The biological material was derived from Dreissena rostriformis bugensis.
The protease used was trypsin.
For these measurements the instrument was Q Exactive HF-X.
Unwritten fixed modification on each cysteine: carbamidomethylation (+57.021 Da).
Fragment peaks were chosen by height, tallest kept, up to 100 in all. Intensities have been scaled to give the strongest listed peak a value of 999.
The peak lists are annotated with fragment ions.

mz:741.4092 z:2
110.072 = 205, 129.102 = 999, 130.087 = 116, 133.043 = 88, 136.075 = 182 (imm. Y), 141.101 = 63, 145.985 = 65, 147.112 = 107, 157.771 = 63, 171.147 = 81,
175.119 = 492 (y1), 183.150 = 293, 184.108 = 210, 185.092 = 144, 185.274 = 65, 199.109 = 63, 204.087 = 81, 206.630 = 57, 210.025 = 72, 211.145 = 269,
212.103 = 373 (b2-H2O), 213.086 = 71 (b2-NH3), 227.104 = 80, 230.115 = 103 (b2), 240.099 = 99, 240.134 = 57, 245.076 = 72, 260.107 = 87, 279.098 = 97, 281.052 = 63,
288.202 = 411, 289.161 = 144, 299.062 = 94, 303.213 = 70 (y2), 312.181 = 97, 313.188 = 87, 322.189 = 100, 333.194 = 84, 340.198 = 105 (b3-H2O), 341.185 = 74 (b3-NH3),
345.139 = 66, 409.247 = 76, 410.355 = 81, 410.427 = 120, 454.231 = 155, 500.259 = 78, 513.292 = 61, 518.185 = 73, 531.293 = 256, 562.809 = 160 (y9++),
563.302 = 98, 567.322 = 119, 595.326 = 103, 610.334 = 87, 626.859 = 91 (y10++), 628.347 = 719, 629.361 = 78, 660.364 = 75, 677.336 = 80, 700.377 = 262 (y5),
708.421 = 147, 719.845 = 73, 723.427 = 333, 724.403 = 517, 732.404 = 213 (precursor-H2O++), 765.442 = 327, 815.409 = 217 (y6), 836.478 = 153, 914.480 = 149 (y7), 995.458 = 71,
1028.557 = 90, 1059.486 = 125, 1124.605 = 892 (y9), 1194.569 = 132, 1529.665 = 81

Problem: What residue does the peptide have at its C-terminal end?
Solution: R = arginine.

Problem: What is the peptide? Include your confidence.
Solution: QTKPLVDFYSKR
Est. probability: 0.99
Runners-up: -

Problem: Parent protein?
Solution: Adenylate kinase (DPMN_022673, A0A9D4SAZ2, Dreissena polymorpha), residues 189 to 200.